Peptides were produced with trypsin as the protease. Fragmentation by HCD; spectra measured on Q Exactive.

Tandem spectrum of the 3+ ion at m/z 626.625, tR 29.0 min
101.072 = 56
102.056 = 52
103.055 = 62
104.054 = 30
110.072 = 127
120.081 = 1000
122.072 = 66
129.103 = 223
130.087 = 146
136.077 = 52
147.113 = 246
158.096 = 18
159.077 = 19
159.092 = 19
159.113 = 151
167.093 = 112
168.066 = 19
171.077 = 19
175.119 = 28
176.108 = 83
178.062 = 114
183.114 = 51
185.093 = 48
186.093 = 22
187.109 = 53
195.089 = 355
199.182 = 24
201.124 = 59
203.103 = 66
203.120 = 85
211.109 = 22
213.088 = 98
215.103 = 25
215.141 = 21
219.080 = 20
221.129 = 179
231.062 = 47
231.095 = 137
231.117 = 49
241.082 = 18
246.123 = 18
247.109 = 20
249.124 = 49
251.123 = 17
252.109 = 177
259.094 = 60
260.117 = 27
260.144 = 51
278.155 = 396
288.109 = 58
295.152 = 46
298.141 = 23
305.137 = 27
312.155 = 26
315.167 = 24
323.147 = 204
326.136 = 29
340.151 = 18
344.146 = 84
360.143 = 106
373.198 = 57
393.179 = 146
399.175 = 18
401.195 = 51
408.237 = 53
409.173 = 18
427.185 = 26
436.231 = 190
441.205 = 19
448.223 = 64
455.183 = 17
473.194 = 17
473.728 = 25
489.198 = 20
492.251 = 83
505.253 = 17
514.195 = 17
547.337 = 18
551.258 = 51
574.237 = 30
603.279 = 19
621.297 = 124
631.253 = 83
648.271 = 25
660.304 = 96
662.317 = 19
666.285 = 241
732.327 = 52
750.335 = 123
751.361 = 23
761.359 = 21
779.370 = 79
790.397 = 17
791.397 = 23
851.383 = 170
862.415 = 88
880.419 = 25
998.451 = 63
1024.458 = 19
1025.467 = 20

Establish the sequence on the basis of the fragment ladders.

The 3+ precursor at m/z 626.625 corresponds to a neutral mass of 1876.853 Da.

With water plus a proton (19.018) as the starting point, the y ladder from the C-terminus reads:
y1 147.113: +128.095 = K
y2 278.155: +131.042 = M
y3 393.179: +115.024 = D
y4 492.251: +99.072 = V
y5 621.297: +129.046 = E
y6 750.335: +129.038 = E
y7 851.383: +101.048 = T
y8 998.451: +147.068 = F
Last y ion to whole peptide (MH+): 879.41 = an unresolved gap

b series (read from the N-terminus; start 1.007, a proton):
b2 195.089: +194.082 = a gap that could be G + H
b3 252.109: +57.020 = G
b4 323.147: +71.038 = A
b5 436.231: +113.084 = L/I
b6 551.258: +115.027 = a gap consistent with D
b7 666.285: +115.027 = D
b8 779.370: +113.085 = L/I
b9 880.419: +101.049 = T

Partial sequence: <gap 194.082>GAL<gap 115.027>DLTFTEEVDMK. L = Leu or Ile.

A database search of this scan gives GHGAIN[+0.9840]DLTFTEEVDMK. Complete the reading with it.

194.082: GH, 194.080 by calculation
115.027: N[+0.9840], 115.027 by calculation
Total: 1876.851 Da calculated, 1876.853 Da from the precursor.

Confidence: 99%
What each peak is: 102.056 Imm-E, 104.054 Imm-M, 110.072 Imm-H, 120.081 Imm-F, 129.103 y1-H2O, 130.087 y1-NH3, 147.113 y1, 167.093 a2, 187.109 int VD-CO, 195.089 b2, 215.103 int VD, 215.141 int LT, 221.129 int TF-CO, 231.062 int N[+0.9840]D, 241.082 int EE-H2O, 249.124 int TF, 252.109 b3, 259.094 int EE, 260.144 y2-H2O, 278.155 y2, 295.152 a4, 305.137 b4-H2O, 323.147 b4, 344.146 int IN[+0.9840]D, 360.143 int TEE, 393.179 y3, 408.237 a5, 436.231 b5, 492.251 y4, 551.258 b6, 603.279 y5-H2O, 621.297 y5, 648.271 b7-H2O, 666.285 b7, 732.327 y6-H2O, 750.335 y6, 761.359 b8-H2O, 779.370 b8, 851.383 y7, 880.419 b9, 998.451 y8